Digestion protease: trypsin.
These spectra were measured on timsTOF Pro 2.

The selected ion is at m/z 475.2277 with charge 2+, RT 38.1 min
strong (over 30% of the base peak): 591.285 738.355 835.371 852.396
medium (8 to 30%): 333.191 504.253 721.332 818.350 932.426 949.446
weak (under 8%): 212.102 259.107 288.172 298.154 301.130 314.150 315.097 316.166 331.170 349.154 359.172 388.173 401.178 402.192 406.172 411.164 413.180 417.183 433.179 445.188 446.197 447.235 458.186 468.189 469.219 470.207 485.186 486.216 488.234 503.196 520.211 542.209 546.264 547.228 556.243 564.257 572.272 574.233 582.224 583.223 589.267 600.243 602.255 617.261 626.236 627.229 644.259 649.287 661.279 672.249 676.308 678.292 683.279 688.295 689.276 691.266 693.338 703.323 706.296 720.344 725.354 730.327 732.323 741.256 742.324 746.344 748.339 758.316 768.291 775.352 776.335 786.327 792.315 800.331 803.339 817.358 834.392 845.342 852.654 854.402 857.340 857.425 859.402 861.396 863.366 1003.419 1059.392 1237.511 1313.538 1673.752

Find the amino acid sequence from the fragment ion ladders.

Precursor record: m/z 475.2277 | charge 2+ | neutral mass 948.441 Da.

Reading the y ions from the C-terminus, with water plus a proton (19.018) as the start:
y2 333.191: +314.173 = perhaps K + W (order unknown)
y3 447.235: +114.044 = N
y4 504.253: +57.018 = G
y5 591.285: +87.032 = S
y6 738.355: +147.070 = F
y7 852.396: +114.041 = N
Subtracting the last y ion from MH+: 97.05 = P

For the b series, read from the N-terminus and start from a proton (1.007):
b2 212.102: +211.095 = perhaps N + P (order unknown)
b3 359.172: +147.070 = F
b4 446.197: +87.025 = S
b6 617.261: +171.064 = perhaps G + N (order unknown)
b7 803.339: +186.078 = W
Going from the last b ion to the whole peptide (MH+ minus water): 128.10 = K

With a calculated mass of 948.445 Da, PNFSGNWK is the matched peptide.

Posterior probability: 99%
Marked peaks:
852.396 → y7
738.355 → y6
591.285 → y5
835.371 → y7-NH3
504.253 → y4
949.446 → precursor
721.332 → y6-NH3
333.191 → y2
600.243 → b6-NH3
447.235 → y3
617.261 → b6
446.197 → b4
406.172 → internal NFSG
720.344 → y6-H2O
775.352 → a7
212.102 → b2
834.392 → y7-H2O
803.339 → b7
359.172 → b3
786.327 → b7-NH3
316.166 → y2-NH3
301.130 → internal NW
589.267 → a6
331.170 → a3